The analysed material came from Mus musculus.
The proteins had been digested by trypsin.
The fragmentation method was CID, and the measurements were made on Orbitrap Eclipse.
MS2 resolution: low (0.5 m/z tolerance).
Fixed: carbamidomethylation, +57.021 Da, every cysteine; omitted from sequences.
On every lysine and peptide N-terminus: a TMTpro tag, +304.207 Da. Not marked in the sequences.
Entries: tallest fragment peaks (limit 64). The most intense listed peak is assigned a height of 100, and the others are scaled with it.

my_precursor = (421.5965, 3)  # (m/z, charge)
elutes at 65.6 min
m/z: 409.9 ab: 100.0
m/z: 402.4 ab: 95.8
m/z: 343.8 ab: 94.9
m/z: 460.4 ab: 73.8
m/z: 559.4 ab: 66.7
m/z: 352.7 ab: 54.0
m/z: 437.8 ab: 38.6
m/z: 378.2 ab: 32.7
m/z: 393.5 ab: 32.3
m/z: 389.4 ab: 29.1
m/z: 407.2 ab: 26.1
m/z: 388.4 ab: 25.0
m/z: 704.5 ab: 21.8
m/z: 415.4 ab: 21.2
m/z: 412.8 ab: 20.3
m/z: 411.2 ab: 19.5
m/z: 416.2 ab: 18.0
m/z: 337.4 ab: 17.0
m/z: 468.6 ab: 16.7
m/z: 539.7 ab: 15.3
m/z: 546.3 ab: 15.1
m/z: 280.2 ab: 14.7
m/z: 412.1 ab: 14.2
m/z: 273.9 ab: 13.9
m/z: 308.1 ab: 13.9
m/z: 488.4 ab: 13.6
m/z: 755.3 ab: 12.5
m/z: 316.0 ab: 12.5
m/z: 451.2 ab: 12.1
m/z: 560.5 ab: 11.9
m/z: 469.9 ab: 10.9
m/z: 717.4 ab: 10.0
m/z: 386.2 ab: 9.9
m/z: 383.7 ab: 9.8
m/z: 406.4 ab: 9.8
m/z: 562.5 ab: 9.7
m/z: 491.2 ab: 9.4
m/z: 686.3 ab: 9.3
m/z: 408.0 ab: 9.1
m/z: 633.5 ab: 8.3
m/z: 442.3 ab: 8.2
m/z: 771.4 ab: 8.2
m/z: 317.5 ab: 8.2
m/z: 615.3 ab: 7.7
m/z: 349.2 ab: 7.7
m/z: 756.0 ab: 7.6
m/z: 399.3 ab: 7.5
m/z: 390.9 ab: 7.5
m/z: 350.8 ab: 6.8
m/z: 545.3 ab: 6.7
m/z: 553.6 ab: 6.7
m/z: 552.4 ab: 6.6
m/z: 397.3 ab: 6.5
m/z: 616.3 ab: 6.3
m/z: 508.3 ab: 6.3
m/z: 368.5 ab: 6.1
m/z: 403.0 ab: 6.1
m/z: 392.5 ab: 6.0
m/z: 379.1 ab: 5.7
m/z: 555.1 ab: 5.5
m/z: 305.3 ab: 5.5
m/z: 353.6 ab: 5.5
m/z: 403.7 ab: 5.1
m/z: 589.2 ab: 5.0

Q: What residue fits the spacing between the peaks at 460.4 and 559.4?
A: They sit 99.0 apart, and that matches valine (V) (residue mass 99.1).

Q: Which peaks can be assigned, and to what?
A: 389.4 -> y(3) +TLR | 460.4 -> y(4) +A | 559.4 -> y(5) +V | 280.2 -> y(5)(2+) | 316.0 -> y(6)(2+) +A | 717.4 -> y(7) +S | 546.3 -> b(2) +IQ | 633.5 -> b(3) +S | 704.5 -> b(4) +A | 352.7 -> b(4)(2+) | 402.4 -> b(5)(2+) +V | 437.8 -> b(6)(2+) +A | 488.4 -> b(7)(2+) +T | 343.8 -> b(4)-H2O(2+) | 393.5 -> b(5)-H2O(2+) | 560.5 -> y(5) M+1

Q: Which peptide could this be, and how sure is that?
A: IQSAVATLR
Confidence: very strong, 99%